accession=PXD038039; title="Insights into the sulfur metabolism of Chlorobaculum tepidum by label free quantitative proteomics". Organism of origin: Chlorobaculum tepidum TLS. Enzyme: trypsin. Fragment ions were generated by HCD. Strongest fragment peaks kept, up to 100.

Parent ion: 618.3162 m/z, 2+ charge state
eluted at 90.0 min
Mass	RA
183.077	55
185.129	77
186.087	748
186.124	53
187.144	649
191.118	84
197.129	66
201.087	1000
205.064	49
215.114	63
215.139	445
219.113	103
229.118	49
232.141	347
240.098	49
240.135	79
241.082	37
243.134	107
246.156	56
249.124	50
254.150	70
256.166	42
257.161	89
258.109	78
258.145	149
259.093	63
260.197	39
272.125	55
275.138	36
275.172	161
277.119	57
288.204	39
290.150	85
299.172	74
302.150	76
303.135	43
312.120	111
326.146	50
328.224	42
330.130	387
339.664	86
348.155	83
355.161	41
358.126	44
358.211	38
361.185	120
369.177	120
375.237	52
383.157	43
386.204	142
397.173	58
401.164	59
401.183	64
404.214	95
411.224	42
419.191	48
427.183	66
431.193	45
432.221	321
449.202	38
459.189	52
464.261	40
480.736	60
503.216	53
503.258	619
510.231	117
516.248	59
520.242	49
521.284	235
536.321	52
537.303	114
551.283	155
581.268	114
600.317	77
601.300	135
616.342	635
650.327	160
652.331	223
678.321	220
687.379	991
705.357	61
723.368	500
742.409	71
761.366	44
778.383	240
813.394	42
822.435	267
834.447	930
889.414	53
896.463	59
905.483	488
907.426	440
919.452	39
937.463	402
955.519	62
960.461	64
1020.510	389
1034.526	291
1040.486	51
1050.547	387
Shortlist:
1. GQLDVATFEQK 0.99
Elemental formula: C54H86N14O19
Monoisotopic mass: 1234.6194 Da
Mass error: -1.2 ppm
Explained intensity: 22%
Bond coverage: 8 of 10
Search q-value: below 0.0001
From protein: Cysteine--tRNA ligase (cysS, Q8KAK2)
Residues: 351-361
Observed mass: 1234.618 Da
Stretches of unproven order: G1-Q2, Q10-K11
Peaks accounted for: 186.087 (b2) | 723.368 (y6) | 937.463 (y8) | 1050.547 (y9) | 822.435 (y7) | 652.331 (y5) | 275.172 (y2) | 551.283 (y4) | 258.145 (y2-NH3) | 386.204 (y3-H2O) | 404.214 (y3) | 257.161 (y2-H2O) | 299.172 (b3) | 705.357 (y6-H2O) | 397.173 (b4-NH3) | 919.452 (y8-H2O) | 449.202 (ATFE internal)
Likely co-fragmented peptide: AEEAFALAAEGR/2 at m/z 617.81, with 201.087 (b2) | 232.141 (y2) | 330.130 (b3) | 361.185 (y3) | 401.164 (b4) | 432.221 (y4) | 503.258 (y5) | 616.342 (y6) | 687.379 (y7) | 834.447 (y8) | 905.483 (y9) | 1034.526 (y10)